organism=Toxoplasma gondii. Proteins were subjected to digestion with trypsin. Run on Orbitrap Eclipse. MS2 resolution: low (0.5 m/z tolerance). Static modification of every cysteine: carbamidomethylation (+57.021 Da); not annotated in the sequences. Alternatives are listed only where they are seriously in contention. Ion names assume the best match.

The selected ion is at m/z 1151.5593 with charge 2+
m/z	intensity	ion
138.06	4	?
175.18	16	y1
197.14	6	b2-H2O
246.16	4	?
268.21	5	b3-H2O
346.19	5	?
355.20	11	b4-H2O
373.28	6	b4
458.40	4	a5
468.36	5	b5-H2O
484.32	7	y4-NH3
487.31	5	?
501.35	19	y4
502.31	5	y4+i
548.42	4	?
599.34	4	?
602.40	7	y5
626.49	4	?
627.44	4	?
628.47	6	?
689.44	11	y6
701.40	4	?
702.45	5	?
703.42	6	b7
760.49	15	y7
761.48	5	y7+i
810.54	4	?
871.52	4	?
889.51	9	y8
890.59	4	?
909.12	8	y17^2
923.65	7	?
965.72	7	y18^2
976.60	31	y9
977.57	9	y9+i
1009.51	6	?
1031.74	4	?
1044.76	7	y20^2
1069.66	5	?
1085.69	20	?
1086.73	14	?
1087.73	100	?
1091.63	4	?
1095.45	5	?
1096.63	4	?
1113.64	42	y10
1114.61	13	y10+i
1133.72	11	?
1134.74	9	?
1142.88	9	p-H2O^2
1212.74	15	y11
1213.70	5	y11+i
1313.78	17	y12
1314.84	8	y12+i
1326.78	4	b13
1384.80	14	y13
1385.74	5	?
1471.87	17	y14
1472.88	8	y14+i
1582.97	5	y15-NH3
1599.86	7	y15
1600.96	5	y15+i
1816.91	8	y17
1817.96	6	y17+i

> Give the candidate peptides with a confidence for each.
LTASLGCQSATVHSEASTPTQR
Conf.: 0.99

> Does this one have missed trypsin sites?
No missed sites.

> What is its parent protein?
NLI interacting factor family phosphatase (TGME49_202550, S8F348), residues 1512 to 1533.